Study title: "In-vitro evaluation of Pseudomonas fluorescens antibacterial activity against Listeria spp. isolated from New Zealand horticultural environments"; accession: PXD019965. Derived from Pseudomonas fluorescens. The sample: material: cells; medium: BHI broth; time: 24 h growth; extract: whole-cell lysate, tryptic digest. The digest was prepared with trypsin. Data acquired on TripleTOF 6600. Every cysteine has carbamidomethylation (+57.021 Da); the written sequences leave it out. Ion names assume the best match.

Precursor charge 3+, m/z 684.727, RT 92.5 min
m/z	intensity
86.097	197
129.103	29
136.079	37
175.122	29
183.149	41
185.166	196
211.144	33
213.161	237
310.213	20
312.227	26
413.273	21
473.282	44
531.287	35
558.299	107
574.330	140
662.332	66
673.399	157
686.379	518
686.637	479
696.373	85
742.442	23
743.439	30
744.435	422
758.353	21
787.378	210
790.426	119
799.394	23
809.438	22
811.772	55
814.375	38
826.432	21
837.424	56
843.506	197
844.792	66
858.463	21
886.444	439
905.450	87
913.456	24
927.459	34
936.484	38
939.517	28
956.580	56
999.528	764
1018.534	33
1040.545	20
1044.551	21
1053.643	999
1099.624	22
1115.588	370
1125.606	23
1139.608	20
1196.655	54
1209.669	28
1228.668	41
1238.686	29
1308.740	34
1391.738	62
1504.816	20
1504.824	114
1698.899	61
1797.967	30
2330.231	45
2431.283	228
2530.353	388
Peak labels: 175.122 y1, 473.282 y4, 574.330 y5, 673.399 y6, 744.435 y7, 843.506 y8, 956.580 y9, 1053.643 y10, 787.378 b8, 886.444 b9, 999.528 b10, 1209.669 b12, 1308.740 b13, 211.144 b2-NH3, 185.166 internal-VI-CO, 213.161 internal-VI, 310.213 internal-VIP, 86.097 Imm-L/I
Shortlist:
- KVACGAAEVIPLVAVTNLAR (confidence 99%)
PTMs: only the fixed ones
Chemical formula: C90H158N26O26S
Intensity explained: 53%
Observed mass: 2051.159 Da
Order not fixed by the main ion series: K1-E8, N17-A19